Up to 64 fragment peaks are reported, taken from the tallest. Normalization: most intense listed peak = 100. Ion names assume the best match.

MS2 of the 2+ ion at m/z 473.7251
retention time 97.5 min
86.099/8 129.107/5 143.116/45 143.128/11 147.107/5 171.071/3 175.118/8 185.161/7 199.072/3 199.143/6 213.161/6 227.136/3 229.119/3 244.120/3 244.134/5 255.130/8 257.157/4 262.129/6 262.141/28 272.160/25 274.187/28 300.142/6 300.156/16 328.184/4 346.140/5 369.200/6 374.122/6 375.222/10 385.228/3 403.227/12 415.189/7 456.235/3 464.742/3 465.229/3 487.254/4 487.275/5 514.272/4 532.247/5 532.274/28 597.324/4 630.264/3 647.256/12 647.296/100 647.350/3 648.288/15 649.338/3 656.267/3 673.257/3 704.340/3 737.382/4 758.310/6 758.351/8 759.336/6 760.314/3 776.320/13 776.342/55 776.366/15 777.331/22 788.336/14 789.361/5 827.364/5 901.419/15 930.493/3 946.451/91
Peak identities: 175.118: y1+ +R | 274.187: y2+ +V | 403.227: y3+ +E | 532.274: y4+ +E | 647.296: y5+ +D | 776.342: y6+ +E | 300.156: b2+ +[Carbamidomethyl]-LE | 415.189: b3+ +D | 673.257: b5+ +EE | 257.157: y2-NH3+ | 514.272: y4-H2O+ | 630.264: y5-NH3+ | 143.116: a1+ | 272.160: a2+ | 946.451: parent+ | 229.119: int(EV) | 374.122: int(EDE) | 86.099: imm L/I
Assignment: [Carbamidomethyl]-LEDEEVR
Chance of being right: 0.85
Other possibilities: something else (0.15)
Modifications: carbamidomethylation on the N-terminus
Monoisotopic mass: 945.4403 Da
Share of listed intensity explained: 58%
Cleavages seen: 6 of 6
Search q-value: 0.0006
Source protein: Fumarate reductase flavoprotein subunit (frdA, O06913)
Species: Helicobacter pylori
Residues whose order the peaks leave open: none

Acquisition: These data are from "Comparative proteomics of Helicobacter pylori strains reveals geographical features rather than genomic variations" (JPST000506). Experimental condition: organism: Helicobacter pylori. The sample was digested using trypsin.